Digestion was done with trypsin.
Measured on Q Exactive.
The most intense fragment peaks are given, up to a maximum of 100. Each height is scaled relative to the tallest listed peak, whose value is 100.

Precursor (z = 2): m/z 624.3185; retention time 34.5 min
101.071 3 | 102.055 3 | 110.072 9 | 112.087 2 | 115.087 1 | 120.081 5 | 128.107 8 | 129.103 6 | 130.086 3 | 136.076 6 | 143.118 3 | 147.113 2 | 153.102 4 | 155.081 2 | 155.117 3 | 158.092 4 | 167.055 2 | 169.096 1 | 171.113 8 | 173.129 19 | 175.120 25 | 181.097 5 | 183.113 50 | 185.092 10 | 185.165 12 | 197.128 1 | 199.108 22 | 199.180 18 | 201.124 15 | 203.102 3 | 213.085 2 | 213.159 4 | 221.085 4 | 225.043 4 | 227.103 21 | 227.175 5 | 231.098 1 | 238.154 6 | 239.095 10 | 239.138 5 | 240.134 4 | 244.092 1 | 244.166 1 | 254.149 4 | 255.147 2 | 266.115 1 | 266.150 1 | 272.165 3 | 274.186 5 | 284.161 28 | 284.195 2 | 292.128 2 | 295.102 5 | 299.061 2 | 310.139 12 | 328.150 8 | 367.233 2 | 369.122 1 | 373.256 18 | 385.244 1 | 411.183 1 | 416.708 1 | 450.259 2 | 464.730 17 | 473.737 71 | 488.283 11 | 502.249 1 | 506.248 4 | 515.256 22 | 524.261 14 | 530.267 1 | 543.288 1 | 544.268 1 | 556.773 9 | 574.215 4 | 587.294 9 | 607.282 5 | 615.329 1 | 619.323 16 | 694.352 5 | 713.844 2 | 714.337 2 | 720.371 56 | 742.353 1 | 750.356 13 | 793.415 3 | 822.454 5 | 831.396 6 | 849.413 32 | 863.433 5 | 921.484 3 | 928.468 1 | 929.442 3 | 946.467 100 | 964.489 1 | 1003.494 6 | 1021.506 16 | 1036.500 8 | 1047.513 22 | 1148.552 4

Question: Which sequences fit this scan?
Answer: VTTPETMDVVR (secure, 99%)

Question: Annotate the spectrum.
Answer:
102.055 E immonium
112.087 R-NH3 immonium
158.092 y1-NH3
171.113 int. TP-CO
173.129 a2
175.120 y1
181.097 int. TP-H2O
183.113 b2-H2O
185.092 int. TT-H2O
199.108 int. TP
201.124 b2
203.102 int. TT
213.085 int. ET-H2O
227.103 int. PE
231.098 int. ET
274.186 y2
284.161 b3-H2O
310.139 int. TPE-H2O
328.150 int. TPE
373.256 y3
464.730 y8-H2O++
473.737 y8++
488.283 y4
515.256 y9-H2O++
524.261 y9++
574.215 int. PETMD
619.323 y5
720.371 y6
831.396 y7-H2O
849.413 y7
929.442 y8-NH3
946.467 y8
1047.513 y9
1148.552 y10

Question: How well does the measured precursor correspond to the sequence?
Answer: By calculation the m/z is 624.3186, which means an error of -0.2 ppm.

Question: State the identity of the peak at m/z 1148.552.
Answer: m/z 1148.552 is labelled y10, which refers to the last 10 residues (TTPETMDVVR), charge 1+.

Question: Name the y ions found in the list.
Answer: y1, y2, y3, y4, y5, y6, y7, y8, y9 and y10.

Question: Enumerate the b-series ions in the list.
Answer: b2.